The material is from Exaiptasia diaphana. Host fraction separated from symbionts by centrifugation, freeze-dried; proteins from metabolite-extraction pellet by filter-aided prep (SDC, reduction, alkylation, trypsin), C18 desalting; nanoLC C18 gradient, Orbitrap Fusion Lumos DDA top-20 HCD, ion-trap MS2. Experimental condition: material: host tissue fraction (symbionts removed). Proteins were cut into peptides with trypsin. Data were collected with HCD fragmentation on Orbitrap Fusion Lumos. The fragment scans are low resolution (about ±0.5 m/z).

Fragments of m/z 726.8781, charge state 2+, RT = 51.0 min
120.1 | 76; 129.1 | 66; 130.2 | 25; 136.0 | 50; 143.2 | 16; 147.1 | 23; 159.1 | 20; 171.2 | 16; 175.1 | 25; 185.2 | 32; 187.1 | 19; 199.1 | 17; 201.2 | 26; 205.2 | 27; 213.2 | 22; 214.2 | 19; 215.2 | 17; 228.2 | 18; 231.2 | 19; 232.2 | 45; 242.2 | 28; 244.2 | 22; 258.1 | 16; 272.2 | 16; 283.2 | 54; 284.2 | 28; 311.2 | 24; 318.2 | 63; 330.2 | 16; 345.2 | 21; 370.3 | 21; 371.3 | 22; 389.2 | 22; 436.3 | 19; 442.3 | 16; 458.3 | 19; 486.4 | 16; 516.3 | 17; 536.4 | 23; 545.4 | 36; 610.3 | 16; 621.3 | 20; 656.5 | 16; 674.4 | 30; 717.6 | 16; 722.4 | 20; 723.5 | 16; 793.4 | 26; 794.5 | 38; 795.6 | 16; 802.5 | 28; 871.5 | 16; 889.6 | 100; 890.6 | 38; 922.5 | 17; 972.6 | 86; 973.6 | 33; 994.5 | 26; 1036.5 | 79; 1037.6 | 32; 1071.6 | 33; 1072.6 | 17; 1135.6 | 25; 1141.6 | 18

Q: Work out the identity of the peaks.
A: y1 +R (175.1); y2 +G (232.2); y3 +I (345.2); y4 +L (458.3); y5 +S (545.4); y6 +E (674.4); y7 +Q (802.5); y8 +S (889.6); y9 +M[+15.9949] (1036.5); y10 +V (1135.6); b2 +FG (205.2); b3 +L (318.2); y8-H2O (871.5); b2-H2O (187.1); a4 (389.2); a5 (536.4); y8 13C (890.6); y9 13C (1037.6)

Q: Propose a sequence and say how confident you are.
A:
  FGLVM[+15.9949]SQESLIGR [99%]

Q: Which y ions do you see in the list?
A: y1, y2, y3, y4, y5, y6, y7, y8, y9 and y10.

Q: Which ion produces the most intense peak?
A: m/z: 889.6 | Ion: y8 | Description: the last 8 residues (SQESLIGR), charge 1+

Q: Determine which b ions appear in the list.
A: b2 and b3.

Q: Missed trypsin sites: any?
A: There are none.